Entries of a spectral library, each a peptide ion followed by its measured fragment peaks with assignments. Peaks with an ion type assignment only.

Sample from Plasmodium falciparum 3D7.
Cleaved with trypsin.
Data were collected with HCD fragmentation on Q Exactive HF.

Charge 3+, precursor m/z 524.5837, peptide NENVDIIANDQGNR
mz 112.087 intens 18 imm R-NH3
mz 158.093 intens 19 y1-NH3
mz 175.119 intens 79 y1
mz 186.123 intens 26 internal NV-CO
mz 201.123 intens 31 internal DI-CO
mz 214.119 intens 26 internal NV
mz 216.097 intens 20 a2
mz 226.082 intens 23 b2-H2O
mz 229.118 intens 15 internal DI
mz 244.092 intens 76 b2
mz 272.135 intens 14 y2-NH3
mz 301.115 intens 14 internal AND
mz 329.144 intens 33 internal NVD
mz 346.183 intens 57 y3
mz 358.133 intens 47 b3
mz 440.181 intens 16 b4-NH3
mz 456.233 intens 16 y4-H2O
mz 457.208 intens 52 b4
mz 474.242 intens 100 y4
mz 555.207 intens 21 b5-NH3
mz 572.229 intens 43 b5
mz 589.266 intens 37 y5
mz 668.287 intens 16 b6-NH3
mz 685.310 intens 28 b6
mz 686.294 intens 23 y6-NH3
mz 703.308 intens 66 y6
mz 757.320 intens 42 y7-NH3
mz 774.349 intens 80 y7
mz 887.433 intens 18 y8
Conf.: almost certain, 99%